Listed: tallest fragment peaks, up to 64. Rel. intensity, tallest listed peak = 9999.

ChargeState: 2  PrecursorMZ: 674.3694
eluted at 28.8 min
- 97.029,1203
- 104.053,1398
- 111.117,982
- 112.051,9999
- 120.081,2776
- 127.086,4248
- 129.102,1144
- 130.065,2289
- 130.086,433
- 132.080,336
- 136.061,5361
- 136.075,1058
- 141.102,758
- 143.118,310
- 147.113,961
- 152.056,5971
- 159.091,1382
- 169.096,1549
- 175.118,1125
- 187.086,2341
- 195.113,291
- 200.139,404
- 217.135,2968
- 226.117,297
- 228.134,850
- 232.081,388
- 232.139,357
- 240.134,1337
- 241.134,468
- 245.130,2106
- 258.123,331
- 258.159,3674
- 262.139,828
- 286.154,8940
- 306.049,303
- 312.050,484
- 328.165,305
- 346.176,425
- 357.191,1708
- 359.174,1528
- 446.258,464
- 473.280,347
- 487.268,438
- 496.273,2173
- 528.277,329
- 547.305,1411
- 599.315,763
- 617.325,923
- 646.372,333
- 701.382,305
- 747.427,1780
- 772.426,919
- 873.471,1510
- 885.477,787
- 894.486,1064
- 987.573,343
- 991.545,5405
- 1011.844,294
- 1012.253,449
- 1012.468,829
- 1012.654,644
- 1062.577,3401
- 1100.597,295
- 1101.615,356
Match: VWAPFTVTAIDK, near certain
Modified residues: none
Molecular formula: C65H98N14O17
Calculated monoisotopic mass: 1346.7234 Da
Precursor error: +0.6 ppm
Protein's organism: Caulobacter vibrioides
Precursor neutral mass: 1346.724 Da
Fragment assignments: F immonium = 120.081 | y1-H2O = 129.102 | y1-NH3 = 130.086 | y1 = 147.113 | W immonium = 159.091 | a2 = 258.159 | y2 = 262.139 | b2 = 286.154 | PFT-H2O internal = 328.165 | PFT internal = 346.176 | b3 = 357.191 | y4 = 446.258 | y9-H2O 2+ = 487.268 | y9 2+ = 496.273 | y5 = 547.305 | PFTVTA internal = 617.325 | y6 = 646.372 | y7 = 747.427 | y8 = 894.486 | y9 = 991.545 | y10 = 1062.577

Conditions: Species: Caulobacter vibrioides NA1000. Experimental condition: strain: NA1000; material: cells; genotype: wild type; time: exponential phase; medium: PYE; extract: SCX fraction, IMAC phosphopeptide enrichment. The protein sample was treated with trypsin for digestion. Fragmentation was carried out by HCD, with Q Exactive as the instrument.